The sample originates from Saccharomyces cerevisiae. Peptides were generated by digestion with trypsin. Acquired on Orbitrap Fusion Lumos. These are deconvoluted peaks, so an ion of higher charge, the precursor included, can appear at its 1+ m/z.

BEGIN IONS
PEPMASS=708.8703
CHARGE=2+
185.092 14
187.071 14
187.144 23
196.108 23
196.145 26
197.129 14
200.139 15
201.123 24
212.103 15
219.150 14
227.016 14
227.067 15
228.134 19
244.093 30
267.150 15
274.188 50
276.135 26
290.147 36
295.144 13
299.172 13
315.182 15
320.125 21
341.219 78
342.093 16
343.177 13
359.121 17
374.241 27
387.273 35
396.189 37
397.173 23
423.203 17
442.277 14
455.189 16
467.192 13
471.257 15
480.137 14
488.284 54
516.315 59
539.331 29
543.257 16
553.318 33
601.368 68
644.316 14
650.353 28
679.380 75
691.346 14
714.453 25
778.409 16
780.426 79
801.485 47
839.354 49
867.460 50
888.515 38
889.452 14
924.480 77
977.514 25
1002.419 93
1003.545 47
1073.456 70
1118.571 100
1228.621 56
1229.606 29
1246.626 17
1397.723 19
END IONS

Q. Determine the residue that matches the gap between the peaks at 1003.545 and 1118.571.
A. The residue mass of aspartate (D) is 115.027, which matches the gap of 115.026.

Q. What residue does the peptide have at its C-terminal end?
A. Lysine, written K.

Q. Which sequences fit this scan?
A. GIQDDSSIINNLK (very strong, 99%)

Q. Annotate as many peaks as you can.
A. 299.172: b3+ | 341.219: int. IIN | 359.121: int. QDD | 374.241: y3+ | 396.189: b4-H2O+ | 397.173: b4-NH3+ | 471.257: y4-NH3+ | 488.284: y4+ | 601.368: y5+ | 714.453: y6+ | 801.485: y7+ | 888.515: y8+ | 1003.545: y9+ | 1118.571: y10+ | 1228.621: y11-H2O+ | 1229.606: y11-NH3+ | 1246.626: y11+

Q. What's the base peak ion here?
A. That peak, m/z 1118.571, is y10+: the last 10 residues (DDSSIINNLK), charge 1+.

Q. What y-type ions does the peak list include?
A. y3, y4, y5, y6, y7, y8, y9, y10 and y11.